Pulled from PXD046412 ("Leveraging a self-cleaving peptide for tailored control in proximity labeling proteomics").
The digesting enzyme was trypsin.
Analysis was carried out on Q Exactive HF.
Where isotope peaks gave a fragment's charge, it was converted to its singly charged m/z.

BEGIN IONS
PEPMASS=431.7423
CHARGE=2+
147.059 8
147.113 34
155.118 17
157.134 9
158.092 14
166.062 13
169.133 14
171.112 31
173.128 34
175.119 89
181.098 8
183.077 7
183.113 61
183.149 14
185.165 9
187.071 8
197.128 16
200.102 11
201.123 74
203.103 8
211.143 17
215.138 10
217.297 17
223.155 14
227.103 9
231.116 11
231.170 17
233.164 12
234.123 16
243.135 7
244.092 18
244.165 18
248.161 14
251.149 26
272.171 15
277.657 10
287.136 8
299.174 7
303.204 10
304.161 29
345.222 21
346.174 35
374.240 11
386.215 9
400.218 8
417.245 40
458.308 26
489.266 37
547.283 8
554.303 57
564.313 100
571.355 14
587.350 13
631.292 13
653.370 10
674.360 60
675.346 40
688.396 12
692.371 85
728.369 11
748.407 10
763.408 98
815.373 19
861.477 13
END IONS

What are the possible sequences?
VAQFLER, 99%

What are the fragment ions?
y1-NH3 (158.092); b2 (171.112); y1 (175.119); internal AQ (200.102); internal LE-CO (215.138); internal LE (243.135); y2-NH3 (287.136); b3 (299.174); y2 (304.161); y3-NH3 (400.218); y3 (417.245); y4-NH3 (547.283); y4 (564.313); y5-H2O (674.360); y5-NH3 (675.346); y5 (692.371); y6 (763.408)

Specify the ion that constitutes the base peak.
The annotation at m/z 564.313 is y4, which stands for the last 4 residues (FLER), charge 1+.

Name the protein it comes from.
Calmin (CLMN, Q96JQ2), residues 283 to 289.

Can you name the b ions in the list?
b2 and b3.